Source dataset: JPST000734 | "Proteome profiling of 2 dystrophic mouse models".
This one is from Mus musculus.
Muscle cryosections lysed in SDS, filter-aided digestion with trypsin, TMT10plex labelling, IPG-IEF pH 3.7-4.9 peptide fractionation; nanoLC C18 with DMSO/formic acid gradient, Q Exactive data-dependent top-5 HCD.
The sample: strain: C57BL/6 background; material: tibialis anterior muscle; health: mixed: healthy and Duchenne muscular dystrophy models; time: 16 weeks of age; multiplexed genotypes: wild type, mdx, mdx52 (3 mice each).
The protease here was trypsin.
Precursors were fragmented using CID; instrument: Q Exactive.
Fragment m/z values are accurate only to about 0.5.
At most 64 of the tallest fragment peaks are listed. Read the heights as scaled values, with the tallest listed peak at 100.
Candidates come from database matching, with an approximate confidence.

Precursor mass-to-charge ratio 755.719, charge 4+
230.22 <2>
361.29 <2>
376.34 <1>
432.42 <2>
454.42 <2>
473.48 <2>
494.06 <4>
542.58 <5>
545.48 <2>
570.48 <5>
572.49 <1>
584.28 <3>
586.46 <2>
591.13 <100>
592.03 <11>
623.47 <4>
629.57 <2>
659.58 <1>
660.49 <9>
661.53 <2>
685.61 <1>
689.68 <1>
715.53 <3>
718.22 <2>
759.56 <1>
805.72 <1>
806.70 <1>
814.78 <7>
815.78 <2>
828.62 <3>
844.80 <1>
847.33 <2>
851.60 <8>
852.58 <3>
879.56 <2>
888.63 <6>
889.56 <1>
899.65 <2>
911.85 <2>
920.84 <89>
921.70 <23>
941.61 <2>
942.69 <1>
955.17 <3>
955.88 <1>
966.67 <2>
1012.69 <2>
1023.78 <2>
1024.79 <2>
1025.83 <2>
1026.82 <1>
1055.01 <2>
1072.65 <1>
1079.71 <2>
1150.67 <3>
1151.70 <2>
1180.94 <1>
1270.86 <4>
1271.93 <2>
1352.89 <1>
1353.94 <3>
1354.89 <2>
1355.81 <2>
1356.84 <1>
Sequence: [TMT6plex]-TAAIEIITLDK[TMT6plex]PDPPK[TMT6plex]GPVK[TMT6plex], near certain, 99%
Calculated monoisotopic mass: 3018.8504 Da
Neutral mass: 3018.847 Da
Ions assigned: 494.06 y5^2, 542.58 y6^2, 584.28 y10^3, 591.13 y7^2, 629.57 y4, 660.49 y12^3, 715.53 b5, 814.78 b11^2, 828.62 b6, 911.85 b13-H2O^2, 920.84 b13^2, 941.61 b7, 942.69 b7 iso1, 1270.86 b10, 1271.93 b10 iso1